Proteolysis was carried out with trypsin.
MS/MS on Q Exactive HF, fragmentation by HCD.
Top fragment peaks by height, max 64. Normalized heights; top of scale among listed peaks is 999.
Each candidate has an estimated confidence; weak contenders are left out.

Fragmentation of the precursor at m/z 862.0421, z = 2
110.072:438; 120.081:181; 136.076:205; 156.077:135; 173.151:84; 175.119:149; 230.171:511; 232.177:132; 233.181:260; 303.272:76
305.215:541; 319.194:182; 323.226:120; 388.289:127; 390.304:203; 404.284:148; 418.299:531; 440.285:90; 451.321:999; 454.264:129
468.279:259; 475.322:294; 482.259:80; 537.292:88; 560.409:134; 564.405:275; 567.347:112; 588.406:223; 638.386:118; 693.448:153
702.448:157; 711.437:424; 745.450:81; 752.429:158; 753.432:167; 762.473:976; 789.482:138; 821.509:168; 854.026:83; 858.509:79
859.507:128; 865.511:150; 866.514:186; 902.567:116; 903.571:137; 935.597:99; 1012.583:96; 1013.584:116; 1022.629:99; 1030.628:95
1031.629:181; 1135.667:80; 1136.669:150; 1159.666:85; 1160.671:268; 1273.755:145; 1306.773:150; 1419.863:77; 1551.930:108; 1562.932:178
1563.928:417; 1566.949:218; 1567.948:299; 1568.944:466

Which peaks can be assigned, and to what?
y1 451.32, y2 564.41, y3 693.45, y4 821.51, y7 1135.67, b1 418.30, b2 475.32, b3 588.41, b4 702.45, b5 789.48, b6 902.57, b7 1030.63, b8 1159.67, a1 390.30, a3 560.41, cleaved tag 305.22

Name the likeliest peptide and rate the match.
[+304.2071]-LGINSLQELK[+304.2071] (90%)

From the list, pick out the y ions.
y1, y2, y3, y4 and y7.

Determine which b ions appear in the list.
b1, b2, b3, b4, b5, b6, b7 and b8.